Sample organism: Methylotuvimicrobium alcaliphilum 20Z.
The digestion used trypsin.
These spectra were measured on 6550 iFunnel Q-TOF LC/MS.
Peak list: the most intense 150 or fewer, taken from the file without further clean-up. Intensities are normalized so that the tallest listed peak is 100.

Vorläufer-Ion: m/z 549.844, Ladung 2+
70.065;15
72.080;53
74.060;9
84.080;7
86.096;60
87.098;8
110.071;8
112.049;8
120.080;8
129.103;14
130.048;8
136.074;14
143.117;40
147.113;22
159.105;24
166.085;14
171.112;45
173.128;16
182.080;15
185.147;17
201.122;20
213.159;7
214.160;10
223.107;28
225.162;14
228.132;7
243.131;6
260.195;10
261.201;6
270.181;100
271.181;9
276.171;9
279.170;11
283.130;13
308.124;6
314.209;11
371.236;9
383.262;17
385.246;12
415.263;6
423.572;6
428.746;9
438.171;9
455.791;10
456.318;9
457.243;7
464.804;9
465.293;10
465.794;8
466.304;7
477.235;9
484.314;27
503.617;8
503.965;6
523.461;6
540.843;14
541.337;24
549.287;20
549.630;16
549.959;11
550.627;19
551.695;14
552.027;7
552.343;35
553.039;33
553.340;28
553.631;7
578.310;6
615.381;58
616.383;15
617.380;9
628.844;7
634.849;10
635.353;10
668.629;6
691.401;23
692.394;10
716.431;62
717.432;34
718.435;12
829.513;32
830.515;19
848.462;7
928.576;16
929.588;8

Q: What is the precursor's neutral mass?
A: Neutral mass: 1097.673 Da; formula: (m/z − 1.00728) × 2.

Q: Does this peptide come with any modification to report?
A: No, nothing to report.

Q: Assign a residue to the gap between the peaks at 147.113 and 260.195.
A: It works out to 113.082, which fits leucine or isoleucine (L/I) (residue mass 113.084).

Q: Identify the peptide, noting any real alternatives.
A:
1. GIVLTGGGALLK	firm, 99%

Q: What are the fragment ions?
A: y1 (147.113) | y2 (260.195) | y7 (615.381) | y8 (716.431) | y9 (829.513) | y9++ (415.263) | y10 (928.576) | y10++ (464.804) | b2 (171.112) | b3 (270.181) | b4 (383.262) | b5 (484.314) | b6 (541.337) | y1-H2O (129.103) | y10-H2O++ (455.791) | b5-H2O (466.304) | a2 (143.117) | a5 (456.318) | precursor-H2O++ (540.843) | internal IV (213.159) | internal VLT (314.209) | imm. V (72.080) | imm. T (74.060) | imm. K-NH3 (84.080) | imm. L/I (86.096) | imm. L/I M+1 (87.098) | y7 M+1 (616.383) | y8 M+1 (717.432) | y8 M+2 (718.435) | y9 M+1 (830.515)

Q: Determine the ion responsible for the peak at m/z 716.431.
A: The peak at m/z 716.431 comes from y8, that is, the last 8 residues (TGGGALLK), charge 1+.

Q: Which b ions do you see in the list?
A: b2, b3, b4, b5 and b6.

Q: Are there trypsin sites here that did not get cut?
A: The peptide contains none.

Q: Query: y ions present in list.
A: y1, y2, y7, y8, y9 and y10.